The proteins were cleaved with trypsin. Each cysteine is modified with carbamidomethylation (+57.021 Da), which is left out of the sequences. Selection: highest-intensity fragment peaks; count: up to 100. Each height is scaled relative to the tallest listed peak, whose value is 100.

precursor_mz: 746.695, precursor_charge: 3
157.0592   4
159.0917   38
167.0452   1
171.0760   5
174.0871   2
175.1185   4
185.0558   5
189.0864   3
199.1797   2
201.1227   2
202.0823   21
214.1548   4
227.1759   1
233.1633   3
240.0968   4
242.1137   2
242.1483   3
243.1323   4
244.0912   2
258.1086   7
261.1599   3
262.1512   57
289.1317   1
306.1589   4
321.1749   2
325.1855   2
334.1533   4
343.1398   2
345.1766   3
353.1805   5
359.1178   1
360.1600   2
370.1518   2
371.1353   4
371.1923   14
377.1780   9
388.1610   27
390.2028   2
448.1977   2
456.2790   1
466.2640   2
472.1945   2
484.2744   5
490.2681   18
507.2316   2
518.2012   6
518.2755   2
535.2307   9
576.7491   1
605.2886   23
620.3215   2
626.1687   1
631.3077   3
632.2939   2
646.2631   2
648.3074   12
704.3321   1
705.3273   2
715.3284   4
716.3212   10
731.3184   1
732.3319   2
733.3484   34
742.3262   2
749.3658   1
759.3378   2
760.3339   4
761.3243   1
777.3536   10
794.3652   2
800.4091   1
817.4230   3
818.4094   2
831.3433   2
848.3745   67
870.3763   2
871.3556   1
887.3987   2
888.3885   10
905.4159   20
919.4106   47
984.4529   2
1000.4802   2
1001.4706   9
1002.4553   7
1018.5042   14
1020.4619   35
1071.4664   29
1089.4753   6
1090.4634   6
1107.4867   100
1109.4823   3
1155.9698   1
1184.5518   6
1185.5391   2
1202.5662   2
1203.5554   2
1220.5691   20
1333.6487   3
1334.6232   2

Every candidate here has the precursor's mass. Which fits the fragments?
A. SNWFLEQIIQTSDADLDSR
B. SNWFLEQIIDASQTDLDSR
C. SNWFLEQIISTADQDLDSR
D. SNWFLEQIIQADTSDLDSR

It's C: SNWFLEQIISTADQDLDSR.

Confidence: 0.99
Explained peaks:
m/z 1107.4867: y10
m/z 848.3745: y7
m/z 262.1512: y2
m/z 919.4106: y8
m/z 159.0917: imm(W)
m/z 1020.4619: y9
m/z 733.3484: y6
m/z 388.1610: b3
m/z 605.2886: y5
m/z 202.0823: b2
m/z 1220.5691: y11
m/z 905.4159: b7
m/z 371.1923: internal LEQ
m/z 1018.5042: b8
m/z 648.3074: b5
m/z 777.3536: b6
m/z 888.3885: b7-NH3
m/z 716.3212: y6-NH3
m/z 377.1780: y3
m/z 1001.4706: b8-NH3
m/z 535.2307: b4
m/z 258.1086: internal EQ
m/z 1002.4553: y9-H2O
m/z 1089.4753: y10-H2O
m/z 1090.4634: y10-NH3
m/z 518.2012: b4-NH3
m/z 171.0760: internal ST-H2O
m/z 353.1805: internal LEQ-H2O
m/z 484.2744: internal LEQI
m/z 185.0558: b2-NH3
m/z 306.1589: internal WF-CO
m/z 760.3339: b6-NH3
m/z 243.1323: internal LE
m/z 175.1185: y1
m/z 334.1533: internal WF
m/z 240.0968: internal EQ-H2O
m/z 214.1548: internal QI-CO
m/z 371.1353: b3-NH3
m/z 261.1599: internal FL
m/z 233.1633: internal FL-CO
m/z 242.1483: internal QI
m/z 189.0864: internal ST
m/z 1333.6487: y12
m/z 507.2316: a4
m/z 620.3215: a5
m/z 201.1227: internal IS
m/z 1203.5554: y11-NH3
m/z 831.3433: y7-NH3
m/z 887.3987: b7-H2O
m/z 1000.4802: b8-H2O
m/z 1202.5662: y11-H2O
m/z 370.1518: b3-H2O
m/z 244.0912: internal DQ
m/z 174.0871: a2
m/z 199.1797: internal II-CO
m/z 448.1977: internal NWF
m/z 390.2028: internal FLE
m/z 749.3658: a6
m/z 359.1178: internal DQD
m/z 227.1759: internal II